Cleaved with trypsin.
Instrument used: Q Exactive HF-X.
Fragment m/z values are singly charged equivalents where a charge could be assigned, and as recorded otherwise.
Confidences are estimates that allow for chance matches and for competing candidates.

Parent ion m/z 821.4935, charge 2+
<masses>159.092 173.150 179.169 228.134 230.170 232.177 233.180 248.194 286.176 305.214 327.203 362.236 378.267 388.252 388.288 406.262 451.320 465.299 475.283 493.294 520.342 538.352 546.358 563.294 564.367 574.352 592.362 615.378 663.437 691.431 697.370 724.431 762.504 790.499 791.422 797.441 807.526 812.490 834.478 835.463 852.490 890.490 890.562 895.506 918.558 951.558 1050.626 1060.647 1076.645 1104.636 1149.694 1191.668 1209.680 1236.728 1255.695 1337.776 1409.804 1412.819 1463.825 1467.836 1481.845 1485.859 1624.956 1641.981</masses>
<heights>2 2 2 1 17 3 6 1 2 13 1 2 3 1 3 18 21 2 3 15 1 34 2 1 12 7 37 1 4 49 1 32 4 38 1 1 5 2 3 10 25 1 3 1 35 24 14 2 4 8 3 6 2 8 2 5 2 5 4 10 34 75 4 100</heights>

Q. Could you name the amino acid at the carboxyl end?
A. Lysine, written K.

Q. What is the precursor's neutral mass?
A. 1640.972 Da; that is (m/z − 1.00728) times 2.

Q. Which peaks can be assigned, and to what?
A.
  1641.981 precursor+
  691.431 b4+
  790.499 b5+
  592.362 b3+
  918.558 b6+
  538.352 y2+
  724.431 y3+
  852.490 y4+
  951.558 y5+
  451.320 y1+
  406.262 b1+
  493.294 b2+
  1050.626 y6+
  305.214 cleaved tag
  564.367 a3+
  835.463 y4-NH3+
  1104.636 b7+
  1236.728 y8+
  574.352 b3-H2O+
  1191.668 b8+
  1076.645 a7+
  762.504 a5+
  663.437 a4+
  890.562 a6+
  1149.694 y7+
  834.478 y4-H2O+
  378.267 a1+
  475.283 b2-H2O+
  812.490 precursor-H2O++
  286.176 int. SVV
  159.092 W immonium
  465.299 a2+
  228.134 int. VQ
  520.342 y2-H2O+
  327.203 int. VVQ

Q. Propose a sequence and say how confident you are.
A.
1. (+304.21)-TSVVVQWSK(+304.21) (very strong, 99%)

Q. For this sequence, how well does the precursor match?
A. Calculation gives m/z 821.4946, hence an error of -1.4 ppm.

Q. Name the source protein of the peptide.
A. Myomesin-3 (MYOM3, A0A9F2N3M7), residues 598 to 606.

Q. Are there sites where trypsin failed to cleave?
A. Missed cleavages: none.